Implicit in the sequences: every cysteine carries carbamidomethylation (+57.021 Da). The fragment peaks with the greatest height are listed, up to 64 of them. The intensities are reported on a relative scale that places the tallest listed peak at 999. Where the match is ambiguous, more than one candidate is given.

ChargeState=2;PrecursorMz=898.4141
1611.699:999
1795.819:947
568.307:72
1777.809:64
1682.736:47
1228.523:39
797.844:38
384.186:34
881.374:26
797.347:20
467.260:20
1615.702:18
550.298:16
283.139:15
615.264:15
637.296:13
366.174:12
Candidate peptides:
1. LAPGQTPSYDENGYQR	90%
Calculated mass: 1794.8173 Da; Precursor mass error: -2.0 ppm; Matched intensity: 95%; Cleavages seen: 5 of 15; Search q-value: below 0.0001; Source protein: Ferredoxin (Amuc_1611, B2ULY7); Order not fixed by the main ion series: P3-Q5, P7-Y9, D10-R16
Assigned peaks:
283.139 → int PGQ
384.186 → int PGQT
467.260 → b5
550.298 → b6-H2O
568.307 → b6
797.347 → y14-H2O²⁺
797.844 → y14-NH3²⁺
881.374 → y7
1228.523 → y10
1611.699 → y14
1682.736 → y15
1795.819 → prec

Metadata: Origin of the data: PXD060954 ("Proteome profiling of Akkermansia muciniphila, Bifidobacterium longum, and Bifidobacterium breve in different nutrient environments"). Sample from Akkermansia muciniphila ATCC BAA-835. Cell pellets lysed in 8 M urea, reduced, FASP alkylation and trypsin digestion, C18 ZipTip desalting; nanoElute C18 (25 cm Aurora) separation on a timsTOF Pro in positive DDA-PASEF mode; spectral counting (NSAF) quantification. Conditions of this sample: strain: ATCC BAA-835; treatment: monoculture; medium: BHI base medium; material: cell pellet; time: 24 h. The sample was digested using trypsin. The instrument in this experiment was timsTOF Pro.